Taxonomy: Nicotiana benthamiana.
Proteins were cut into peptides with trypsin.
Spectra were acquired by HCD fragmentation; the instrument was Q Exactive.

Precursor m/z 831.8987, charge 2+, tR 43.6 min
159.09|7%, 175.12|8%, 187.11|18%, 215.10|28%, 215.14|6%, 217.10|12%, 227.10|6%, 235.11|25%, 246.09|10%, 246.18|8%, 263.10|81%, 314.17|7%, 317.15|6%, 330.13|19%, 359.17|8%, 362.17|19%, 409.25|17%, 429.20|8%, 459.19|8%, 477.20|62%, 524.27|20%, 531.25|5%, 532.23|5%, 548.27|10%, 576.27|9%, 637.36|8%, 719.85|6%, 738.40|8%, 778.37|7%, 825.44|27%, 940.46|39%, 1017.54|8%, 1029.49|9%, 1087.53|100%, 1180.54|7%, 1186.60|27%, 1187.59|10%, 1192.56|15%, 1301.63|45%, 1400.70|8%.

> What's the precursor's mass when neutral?
From (m/z − 1.00728) × 2 we get 1661.783 Da.

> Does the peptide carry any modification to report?
No modifications to list.

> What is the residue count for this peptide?
Length: 14 residues.

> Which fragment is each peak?
246.18 -> y2 +VK, 409.25 -> y3 +Y, 524.27 -> y4 +D, 637.36 -> y5 +I, 738.40 -> y6 +T, 825.44 -> y7 +S, 940.46 -> y8 +D, 1087.53 -> y9 +F, 1186.60 -> y10 +V, 1301.63 -> y11 +D, 1400.70 -> y12 +V, 263.10 -> b2 +FD, 362.17 -> b3 +V, 477.20 -> b4 +D, 576.27 -> b5 +V, 459.19 -> b4-H2O, 235.11 -> a2, 548.27 -> a5, 187.11 -> int. DV-CO, 215.10 -> int. DV, 215.14 -> int. TI, 314.17 -> int. VDV, 330.13 -> int. DVD, 429.20 -> int. DVDV

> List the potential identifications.
FDVDVFDSTIDYVK
Chance of being right: 99%

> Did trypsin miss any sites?
It has none.

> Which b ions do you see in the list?
b2, b3, b4 and b5.